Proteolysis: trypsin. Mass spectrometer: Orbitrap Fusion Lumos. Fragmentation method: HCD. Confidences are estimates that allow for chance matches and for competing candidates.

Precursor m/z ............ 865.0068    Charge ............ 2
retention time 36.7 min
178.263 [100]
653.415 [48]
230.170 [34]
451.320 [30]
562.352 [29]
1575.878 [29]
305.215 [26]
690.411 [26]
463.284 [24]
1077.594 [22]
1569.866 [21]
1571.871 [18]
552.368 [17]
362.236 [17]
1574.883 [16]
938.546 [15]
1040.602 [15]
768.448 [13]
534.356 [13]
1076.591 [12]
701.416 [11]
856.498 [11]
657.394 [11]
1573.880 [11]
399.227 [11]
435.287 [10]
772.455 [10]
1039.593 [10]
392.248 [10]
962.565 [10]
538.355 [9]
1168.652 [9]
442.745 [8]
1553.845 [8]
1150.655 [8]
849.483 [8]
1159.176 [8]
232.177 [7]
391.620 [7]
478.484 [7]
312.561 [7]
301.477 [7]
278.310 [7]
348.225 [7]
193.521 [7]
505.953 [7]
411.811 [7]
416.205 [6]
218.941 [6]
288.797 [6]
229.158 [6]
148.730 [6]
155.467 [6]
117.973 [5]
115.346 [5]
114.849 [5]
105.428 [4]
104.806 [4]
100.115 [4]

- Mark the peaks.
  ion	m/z
y1	451.320
y2	552.368
y3	653.415
y4	768.448
y6	938.546
y7	1039.593
b1	362.236
b2	463.284
b3	562.352
b4	690.411
b8	1076.591
a2	435.287
a3	534.356
precursor-17^2	856.498
cleaved tag	305.215

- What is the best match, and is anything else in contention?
  #1 [TMTpro]-GTVQTGLDTTK[TMTpro] - firm

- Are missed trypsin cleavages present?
  The peptide contains none.